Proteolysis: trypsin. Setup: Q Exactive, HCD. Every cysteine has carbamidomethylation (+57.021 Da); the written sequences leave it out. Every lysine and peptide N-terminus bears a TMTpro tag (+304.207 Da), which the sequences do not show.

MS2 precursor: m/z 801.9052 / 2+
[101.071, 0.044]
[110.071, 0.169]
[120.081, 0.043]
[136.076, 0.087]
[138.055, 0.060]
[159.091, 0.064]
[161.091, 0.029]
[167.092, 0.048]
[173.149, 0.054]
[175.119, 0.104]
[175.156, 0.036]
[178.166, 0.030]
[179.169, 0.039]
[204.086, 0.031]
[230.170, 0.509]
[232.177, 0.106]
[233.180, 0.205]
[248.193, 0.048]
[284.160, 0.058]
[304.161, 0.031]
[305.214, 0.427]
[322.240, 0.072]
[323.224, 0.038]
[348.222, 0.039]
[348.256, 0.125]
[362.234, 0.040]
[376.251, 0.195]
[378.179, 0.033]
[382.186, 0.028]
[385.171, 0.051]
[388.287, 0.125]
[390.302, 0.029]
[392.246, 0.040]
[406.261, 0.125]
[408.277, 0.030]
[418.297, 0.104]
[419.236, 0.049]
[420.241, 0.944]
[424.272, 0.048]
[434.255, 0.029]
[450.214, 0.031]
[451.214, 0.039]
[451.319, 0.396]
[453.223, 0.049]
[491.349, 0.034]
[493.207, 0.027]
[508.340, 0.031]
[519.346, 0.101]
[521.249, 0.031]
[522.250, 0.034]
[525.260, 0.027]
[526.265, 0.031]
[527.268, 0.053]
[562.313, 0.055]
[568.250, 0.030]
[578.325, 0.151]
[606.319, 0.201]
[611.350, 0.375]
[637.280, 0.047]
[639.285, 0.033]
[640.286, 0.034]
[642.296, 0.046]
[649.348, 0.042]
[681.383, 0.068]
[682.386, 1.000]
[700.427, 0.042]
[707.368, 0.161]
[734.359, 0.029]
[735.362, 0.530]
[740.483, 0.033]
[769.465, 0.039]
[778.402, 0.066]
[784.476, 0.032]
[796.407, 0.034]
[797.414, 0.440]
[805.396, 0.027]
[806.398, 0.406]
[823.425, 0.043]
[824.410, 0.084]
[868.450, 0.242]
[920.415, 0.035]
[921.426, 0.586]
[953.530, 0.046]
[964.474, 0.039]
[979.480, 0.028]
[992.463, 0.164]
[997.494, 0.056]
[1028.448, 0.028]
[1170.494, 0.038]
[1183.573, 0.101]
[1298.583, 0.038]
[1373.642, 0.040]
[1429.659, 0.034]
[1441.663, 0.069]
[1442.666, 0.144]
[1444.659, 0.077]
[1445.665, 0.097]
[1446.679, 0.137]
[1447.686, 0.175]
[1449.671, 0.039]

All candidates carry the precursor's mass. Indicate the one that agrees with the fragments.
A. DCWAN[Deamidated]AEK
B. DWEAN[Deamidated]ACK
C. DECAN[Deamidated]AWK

DWEAN[Deamidated]ACK, choice B. Matched b and y fragment ions: 4 for A, 13 for B and 3 for C.

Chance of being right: 99%
Fragment assignments:
159.091 immonium W
305.214 tag ion
392.246 a1
420.241 b1
451.319 y1
578.325 a2
606.319 b2
611.350 y2
682.386 y3
707.368 a3
735.362 b3
778.402 a4
797.414 y4
806.398 b4
868.450 y5
921.426 b5
964.474 a6
979.480 y6-H2O
992.463 b6
997.494 y6
1183.573 y7